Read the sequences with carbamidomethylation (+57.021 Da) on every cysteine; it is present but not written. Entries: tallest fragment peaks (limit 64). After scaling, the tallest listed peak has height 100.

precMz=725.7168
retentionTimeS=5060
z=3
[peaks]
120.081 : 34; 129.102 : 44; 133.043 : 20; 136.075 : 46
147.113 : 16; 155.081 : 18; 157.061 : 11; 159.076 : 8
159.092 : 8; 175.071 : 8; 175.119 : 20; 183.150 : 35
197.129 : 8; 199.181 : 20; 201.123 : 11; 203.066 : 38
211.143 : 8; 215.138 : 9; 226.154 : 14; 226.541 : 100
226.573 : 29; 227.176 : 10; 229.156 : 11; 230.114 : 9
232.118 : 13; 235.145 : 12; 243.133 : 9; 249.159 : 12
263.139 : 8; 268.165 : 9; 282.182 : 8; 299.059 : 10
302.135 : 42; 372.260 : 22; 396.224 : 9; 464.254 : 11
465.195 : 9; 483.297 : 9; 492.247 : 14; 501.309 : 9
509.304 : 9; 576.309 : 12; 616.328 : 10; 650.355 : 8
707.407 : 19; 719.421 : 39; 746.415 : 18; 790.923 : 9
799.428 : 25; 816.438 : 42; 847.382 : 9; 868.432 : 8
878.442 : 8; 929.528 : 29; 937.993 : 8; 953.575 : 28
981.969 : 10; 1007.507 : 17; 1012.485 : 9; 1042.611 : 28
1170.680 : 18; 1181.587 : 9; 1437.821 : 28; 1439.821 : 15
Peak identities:
y1 147.11
y3 372.26
y4 501.31
y5 616.33
y7 816.44
y8 929.53
y9 1042.61
y10 1170.68
y13 1437.82
y13^2+ 719.42
y14^2+ 799.43
b2 203.07
b3 302.14
b4 465.20
y1-H2O 129.10
y4-H2O 483.30
y14-NH3^2+ 790.92
a2 175.07
internal-PGL 268.17
internal-PGLQ 396.22
internal-PGLQL 509.30
C(cam) immonium 133.04
Y immonium 136.08
Rank 1: SDVYLCPGLQLISLDEPKK
Assignment confidence: high
Competing matches: n/a
Error: -0.3 ppm
Matched intensity: 45%
Bond coverage: 13 of 18
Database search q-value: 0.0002
Protein: Glycosyl hydrolase-like 10 domain-containing protein (Ferpe_1019, H9UC85)
Location: 595-613
Neutral mass: 2174.129 Da
Order taken from the database: S1-D2, P7-L9, S13-L14, P17-K18

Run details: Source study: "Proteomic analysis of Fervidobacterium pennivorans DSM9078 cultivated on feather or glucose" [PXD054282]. This one is from Fervidobacterium pennivorans DSM 9078. Sample details: strain: DSM 9078; genome: CP003260. Digestion protease: trypsin. Note that the instrument was Orbitrap Exploris 480.